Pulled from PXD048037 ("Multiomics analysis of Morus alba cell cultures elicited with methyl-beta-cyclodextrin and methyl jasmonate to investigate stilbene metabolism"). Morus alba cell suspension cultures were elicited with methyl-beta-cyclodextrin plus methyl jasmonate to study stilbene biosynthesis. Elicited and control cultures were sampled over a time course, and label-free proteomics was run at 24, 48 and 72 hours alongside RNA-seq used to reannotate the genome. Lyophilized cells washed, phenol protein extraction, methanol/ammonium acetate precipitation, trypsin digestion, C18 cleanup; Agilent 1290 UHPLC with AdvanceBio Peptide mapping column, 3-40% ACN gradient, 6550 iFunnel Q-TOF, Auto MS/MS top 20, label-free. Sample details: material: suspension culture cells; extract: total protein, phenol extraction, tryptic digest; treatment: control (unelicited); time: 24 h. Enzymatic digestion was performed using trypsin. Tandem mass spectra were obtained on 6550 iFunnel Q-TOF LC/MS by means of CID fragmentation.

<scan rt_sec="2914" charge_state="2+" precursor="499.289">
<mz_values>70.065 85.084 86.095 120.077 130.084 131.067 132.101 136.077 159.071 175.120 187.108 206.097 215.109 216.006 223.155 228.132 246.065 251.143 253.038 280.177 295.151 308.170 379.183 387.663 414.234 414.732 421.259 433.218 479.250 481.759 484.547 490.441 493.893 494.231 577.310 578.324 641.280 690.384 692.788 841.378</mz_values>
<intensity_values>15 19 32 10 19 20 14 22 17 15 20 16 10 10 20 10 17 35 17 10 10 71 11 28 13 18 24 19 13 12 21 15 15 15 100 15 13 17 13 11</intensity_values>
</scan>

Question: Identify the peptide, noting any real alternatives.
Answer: GIHIPSAFR (good)

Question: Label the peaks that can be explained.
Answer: 70.07 (immonium P), 86.10 (immonium L/I), 175.12 (y1+), 280.18 (a3+), 308.17 (b3+), 414.23 (y7++), 421.26 (b4+), 577.31 (y5+), 690.38 (y6+)

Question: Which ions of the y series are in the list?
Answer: y1, y5, y6 and y7.

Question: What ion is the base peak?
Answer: The m/z 577.310 peak is y5+, meaning the last 5 residues (PSAFR), charge 1+.

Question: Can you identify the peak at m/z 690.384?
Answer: m/z 690.384 represents y6+, namely the last 6 residues (IPSAFR), charge 1+.